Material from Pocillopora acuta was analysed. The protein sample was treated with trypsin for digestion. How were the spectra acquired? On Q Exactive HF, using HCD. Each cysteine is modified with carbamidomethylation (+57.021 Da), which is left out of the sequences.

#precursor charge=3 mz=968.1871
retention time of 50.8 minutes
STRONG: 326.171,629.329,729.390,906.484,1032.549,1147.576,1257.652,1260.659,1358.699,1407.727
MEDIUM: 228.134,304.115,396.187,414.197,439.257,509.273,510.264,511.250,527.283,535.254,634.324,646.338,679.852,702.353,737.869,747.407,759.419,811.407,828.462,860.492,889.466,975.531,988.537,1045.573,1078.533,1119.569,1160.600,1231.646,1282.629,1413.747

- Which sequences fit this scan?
  1. GKGAGQFIFPIDLSITPDGQILVCEVK [confident]

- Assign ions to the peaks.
  m/z 1257.652: y11
m/z 729.390: y6-18
m/z 1358.699: y12
m/z 906.484: b9
m/z 326.171: int. PID
m/z 629.329: y11(2+)
m/z 747.407: y6
m/z 535.254: y4
m/z 759.419: b8
m/z 1045.573: y9
m/z 634.324: y5
m/z 860.492: y7
m/z 1160.600: y10
m/z 1231.646: b12
m/z 679.852: y12(2+)
m/z 439.257: int. PIDL
m/z 511.250: int. PDGQI
m/z 1413.747: b14-18
Likely interfering peptide: EGINIFLDGFVPTENLR/2 at m/z 967.51, with b4 414.197, b5 527.283, y7 828.462, y8 975.531, y9 1032.549, y10 1147.576, y11 1260.659, y12 1407.727